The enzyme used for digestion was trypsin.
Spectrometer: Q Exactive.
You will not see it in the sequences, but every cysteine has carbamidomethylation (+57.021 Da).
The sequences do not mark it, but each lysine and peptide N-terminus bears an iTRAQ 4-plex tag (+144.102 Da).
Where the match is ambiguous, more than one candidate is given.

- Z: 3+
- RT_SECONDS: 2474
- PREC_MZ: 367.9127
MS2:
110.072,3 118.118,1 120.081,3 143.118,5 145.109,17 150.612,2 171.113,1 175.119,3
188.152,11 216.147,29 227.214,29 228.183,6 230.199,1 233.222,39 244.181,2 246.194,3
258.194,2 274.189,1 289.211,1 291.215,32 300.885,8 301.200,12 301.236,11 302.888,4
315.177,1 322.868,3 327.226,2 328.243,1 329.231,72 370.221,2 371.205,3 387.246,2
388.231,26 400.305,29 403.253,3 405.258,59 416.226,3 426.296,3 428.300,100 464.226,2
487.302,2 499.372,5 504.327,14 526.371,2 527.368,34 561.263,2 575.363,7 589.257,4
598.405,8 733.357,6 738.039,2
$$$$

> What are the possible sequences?
ALVVAVNK
How sure: very high, 99%

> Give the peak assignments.
428.300 = b3, 329.231 = b2, 405.258 = y2, 527.368 = b4, 291.215 = y1, 400.305 = a3, 216.147 = b1, 388.231 = y2-17, 145.109 = whole tag, 504.327 = y3, 301.236 = a2, 188.152 = a1, 598.405 = b5, 575.363 = y4, 143.118 = int. VA-28, 499.372 = a4, 387.246 = y2-18, 487.302 = y3-17, 171.113 = int. VA, 274.189 = y1-17

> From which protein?
GTPase Der (der, O87407), residues 288 to 295.

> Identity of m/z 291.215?
The ion observed at m/z 291.215 is y1. It represents the last residue (K), charge 1+.

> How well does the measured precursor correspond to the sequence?
Calculation gives m/z 367.9126, hence an error of +0.1 ppm.

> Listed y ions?
y1, y2, y3 and y4.